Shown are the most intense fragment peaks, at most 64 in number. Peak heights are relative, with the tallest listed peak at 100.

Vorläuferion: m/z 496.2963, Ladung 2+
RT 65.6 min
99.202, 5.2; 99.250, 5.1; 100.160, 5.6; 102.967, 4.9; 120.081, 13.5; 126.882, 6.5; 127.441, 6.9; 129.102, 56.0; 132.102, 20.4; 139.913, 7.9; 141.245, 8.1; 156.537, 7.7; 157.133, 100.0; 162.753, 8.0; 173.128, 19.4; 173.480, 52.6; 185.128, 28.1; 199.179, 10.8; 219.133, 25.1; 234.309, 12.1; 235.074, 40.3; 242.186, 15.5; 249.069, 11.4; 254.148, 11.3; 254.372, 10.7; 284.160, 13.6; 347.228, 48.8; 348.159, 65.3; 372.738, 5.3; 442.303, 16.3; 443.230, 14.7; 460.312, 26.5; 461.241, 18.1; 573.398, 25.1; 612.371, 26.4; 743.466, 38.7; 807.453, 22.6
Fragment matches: y1 = 132.102, y2 = 219.133, y3 = 347.228, y4 = 460.312, y5 = 573.398, b2 = 185.128, y4-H2O = 442.303, y7-CH4SO = 743.466, b3-H2O = 254.148, a2 = 157.133, int LSM[+15.9949] = 348.159, int LSM[+15.9949]L = 461.241
Peptide call: ALSM[+15.9949]LIKSI (0.50) / ALSM[+15.9949]IIKSL (0.50)
Measured neutral mass: 990.578 Da

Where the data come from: The biological source of the sample is Homo sapiens. Experimental condition: run type: fraction series; strain: SK-N-MC expressing HLA-A*02:01; material: cells; health: Ewing sarcoma; treatment: untreated; extract: HLA class I peptides (bb7.2 immunoprecipitation); fraction: 10. The analysis was done without digesting the sample with a protease. The mass spectrometer was Orbitrap Fusion.